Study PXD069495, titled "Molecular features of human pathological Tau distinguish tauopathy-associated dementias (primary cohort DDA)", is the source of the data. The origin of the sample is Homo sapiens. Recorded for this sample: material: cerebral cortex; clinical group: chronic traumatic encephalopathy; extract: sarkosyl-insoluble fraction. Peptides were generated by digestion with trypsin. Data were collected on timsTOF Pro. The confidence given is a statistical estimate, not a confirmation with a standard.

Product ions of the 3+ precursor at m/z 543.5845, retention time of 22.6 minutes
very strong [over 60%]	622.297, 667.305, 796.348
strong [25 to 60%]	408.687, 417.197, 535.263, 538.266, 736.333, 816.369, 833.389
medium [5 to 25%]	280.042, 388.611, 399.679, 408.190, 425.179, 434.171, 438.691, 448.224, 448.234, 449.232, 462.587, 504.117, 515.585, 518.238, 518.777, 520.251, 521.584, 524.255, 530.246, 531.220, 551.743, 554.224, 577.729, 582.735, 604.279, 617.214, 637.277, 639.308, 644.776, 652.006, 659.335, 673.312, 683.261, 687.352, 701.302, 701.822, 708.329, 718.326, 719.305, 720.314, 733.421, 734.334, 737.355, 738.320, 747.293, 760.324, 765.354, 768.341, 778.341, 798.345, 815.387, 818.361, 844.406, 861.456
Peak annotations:
448.234 y3 +SWR
535.263 y4 +S
622.297 y5 +S
736.333 y6 +N
833.389 y7 +P
417.197 y7^2+
538.266 b5
667.305 b6 +E
796.348 b7 +E
518.238 y4-NH3
604.279 y5-H2O
718.326 y6-H2O
719.305 y6-NH3
815.387 y7-H2O
816.369 y7-NH3
408.190 y7-H2O^2+
408.687 y7-NH3^2+
520.251 b5-H2O
778.341 b7-H2O
582.735 b11-NH3^2+
639.308 a6
425.179 int(EHSA)
Ranking:
* LEHSAEEPNSSSWR [0.99]
PTMs: none | Formula: C68H101N21O26 | Calculated mass: 1627.7227 Da | Precursor error: +5.5 ppm | Intensity explained: 61% | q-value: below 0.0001 | Protein match: BAI1-associated protein 3 (BAIAP3, O94812) | Protein positions: 416-429 | Order not shown by the fragments: L1-A5, S12-R14